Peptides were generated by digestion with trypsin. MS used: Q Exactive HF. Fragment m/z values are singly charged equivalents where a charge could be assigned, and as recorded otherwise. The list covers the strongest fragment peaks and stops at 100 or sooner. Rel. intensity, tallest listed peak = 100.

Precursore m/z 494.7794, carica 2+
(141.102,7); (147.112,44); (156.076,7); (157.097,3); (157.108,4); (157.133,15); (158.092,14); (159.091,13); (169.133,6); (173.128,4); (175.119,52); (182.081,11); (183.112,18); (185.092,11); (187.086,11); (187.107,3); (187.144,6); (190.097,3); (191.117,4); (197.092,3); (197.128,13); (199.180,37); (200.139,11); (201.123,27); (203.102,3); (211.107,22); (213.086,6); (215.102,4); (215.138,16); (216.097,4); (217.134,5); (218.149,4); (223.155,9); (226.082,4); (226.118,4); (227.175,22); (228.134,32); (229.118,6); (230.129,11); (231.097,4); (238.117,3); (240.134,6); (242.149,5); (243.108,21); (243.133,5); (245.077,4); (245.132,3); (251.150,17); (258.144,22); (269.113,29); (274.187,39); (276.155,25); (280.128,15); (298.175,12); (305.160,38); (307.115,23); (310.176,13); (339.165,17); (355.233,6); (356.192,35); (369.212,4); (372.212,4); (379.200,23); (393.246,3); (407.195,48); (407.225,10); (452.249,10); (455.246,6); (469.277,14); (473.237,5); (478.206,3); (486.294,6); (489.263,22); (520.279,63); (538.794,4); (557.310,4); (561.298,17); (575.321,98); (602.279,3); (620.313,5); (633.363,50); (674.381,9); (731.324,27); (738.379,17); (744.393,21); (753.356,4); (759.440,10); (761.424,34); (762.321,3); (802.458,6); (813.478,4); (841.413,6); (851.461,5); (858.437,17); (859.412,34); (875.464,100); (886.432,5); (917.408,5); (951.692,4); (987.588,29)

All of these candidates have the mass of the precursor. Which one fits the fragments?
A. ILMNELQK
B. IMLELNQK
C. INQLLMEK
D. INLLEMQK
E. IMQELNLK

Choice C, INQLLMEK.

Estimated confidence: 0.99
Peak assignments: 147.112: y1, 200.139: a2, 211.107: b2-NH3, 228.134: b2, 258.144: y2-H2O, 276.155: y2, 339.165: b3-NH3, 355.233: internal QLL, 356.192: b3, 372.212: y6-H2O^2, 407.195: y3, 452.249: b4-NH3, 469.277: b4, 520.279: y4, 633.363: y5, 744.393: y6-NH3, 761.424: y6, 858.437: y7-NH3, 875.464: y7